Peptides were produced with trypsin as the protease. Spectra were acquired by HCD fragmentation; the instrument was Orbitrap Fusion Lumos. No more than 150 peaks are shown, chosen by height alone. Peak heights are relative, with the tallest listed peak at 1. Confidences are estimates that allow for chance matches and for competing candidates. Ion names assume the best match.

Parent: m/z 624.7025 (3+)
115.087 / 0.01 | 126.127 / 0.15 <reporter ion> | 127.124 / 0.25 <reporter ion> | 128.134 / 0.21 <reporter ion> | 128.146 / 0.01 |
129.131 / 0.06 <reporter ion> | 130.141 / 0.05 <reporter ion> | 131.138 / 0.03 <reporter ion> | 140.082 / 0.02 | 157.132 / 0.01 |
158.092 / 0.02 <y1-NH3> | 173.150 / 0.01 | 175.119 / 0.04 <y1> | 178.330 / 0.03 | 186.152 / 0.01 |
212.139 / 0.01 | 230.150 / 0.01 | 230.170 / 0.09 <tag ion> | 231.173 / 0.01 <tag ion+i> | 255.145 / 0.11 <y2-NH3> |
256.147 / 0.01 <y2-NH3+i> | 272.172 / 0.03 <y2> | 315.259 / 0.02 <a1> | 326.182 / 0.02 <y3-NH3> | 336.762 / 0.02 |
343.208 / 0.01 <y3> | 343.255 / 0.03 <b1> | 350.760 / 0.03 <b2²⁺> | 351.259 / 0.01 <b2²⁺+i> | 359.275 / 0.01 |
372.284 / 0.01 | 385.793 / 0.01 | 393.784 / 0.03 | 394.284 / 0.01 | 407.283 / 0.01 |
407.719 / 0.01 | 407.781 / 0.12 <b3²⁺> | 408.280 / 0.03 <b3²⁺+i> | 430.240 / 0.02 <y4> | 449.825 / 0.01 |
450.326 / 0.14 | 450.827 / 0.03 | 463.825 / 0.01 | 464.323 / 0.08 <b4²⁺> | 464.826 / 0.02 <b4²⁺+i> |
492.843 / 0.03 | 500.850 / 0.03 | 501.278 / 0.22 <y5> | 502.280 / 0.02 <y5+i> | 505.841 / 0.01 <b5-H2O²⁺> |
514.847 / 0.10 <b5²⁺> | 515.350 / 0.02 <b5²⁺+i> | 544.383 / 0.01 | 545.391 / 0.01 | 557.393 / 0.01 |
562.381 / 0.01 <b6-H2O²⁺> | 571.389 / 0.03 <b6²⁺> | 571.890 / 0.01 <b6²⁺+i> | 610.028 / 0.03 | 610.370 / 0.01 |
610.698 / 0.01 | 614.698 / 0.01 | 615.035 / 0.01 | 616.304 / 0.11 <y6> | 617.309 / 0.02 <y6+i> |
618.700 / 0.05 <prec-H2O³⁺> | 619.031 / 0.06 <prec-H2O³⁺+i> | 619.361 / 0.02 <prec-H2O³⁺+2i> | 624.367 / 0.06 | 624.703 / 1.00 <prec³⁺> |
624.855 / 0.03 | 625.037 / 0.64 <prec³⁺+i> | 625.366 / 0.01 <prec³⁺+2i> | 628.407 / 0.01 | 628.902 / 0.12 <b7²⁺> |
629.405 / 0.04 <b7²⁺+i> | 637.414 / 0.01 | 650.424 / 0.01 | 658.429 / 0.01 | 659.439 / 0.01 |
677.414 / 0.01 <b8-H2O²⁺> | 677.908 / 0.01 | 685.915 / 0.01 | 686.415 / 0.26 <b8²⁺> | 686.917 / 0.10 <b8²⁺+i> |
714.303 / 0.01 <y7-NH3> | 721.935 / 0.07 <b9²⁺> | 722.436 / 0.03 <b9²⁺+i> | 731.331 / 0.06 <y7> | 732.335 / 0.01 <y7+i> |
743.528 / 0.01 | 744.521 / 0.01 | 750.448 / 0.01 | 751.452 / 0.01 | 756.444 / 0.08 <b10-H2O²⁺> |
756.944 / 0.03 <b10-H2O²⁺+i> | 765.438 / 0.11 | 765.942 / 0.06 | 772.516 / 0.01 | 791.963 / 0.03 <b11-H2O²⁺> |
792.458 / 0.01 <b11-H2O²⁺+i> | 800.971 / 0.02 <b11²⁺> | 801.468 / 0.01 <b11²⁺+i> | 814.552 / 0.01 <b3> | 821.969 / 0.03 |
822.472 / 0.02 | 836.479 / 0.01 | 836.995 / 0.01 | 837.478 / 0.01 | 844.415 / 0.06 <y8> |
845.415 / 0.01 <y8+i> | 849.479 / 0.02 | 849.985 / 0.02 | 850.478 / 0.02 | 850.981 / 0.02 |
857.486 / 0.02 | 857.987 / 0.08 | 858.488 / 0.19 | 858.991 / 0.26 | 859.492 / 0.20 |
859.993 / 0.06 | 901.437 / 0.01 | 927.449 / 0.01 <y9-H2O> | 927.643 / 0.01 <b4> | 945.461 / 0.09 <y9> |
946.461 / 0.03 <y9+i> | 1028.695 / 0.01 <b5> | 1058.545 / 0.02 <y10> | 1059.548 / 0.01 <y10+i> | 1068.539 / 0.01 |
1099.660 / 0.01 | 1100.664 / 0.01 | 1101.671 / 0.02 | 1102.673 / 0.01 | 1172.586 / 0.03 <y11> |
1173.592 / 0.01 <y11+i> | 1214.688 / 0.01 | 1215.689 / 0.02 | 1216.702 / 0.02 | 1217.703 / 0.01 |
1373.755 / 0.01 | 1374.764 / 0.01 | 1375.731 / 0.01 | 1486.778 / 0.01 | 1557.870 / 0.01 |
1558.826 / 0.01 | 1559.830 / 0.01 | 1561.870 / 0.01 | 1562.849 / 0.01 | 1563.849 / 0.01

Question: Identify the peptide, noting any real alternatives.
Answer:
  (tmt)-LK(tmt)NITLDDASAPR, probability 99%

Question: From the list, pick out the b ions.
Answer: b1, b2, b3, b4, b5, b6, b7, b8, b9 and b11.

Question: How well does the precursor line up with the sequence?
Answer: theoretical_mz=624.7033; error=-1.4 ppm.

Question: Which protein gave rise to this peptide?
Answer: Cold shock domain-containing protein E1 (CSDE1, O75534), residues 757 to 769.

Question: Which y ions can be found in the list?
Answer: y1, y2, y3, y4, y5, y6, y7, y8, y9, y10 and y11.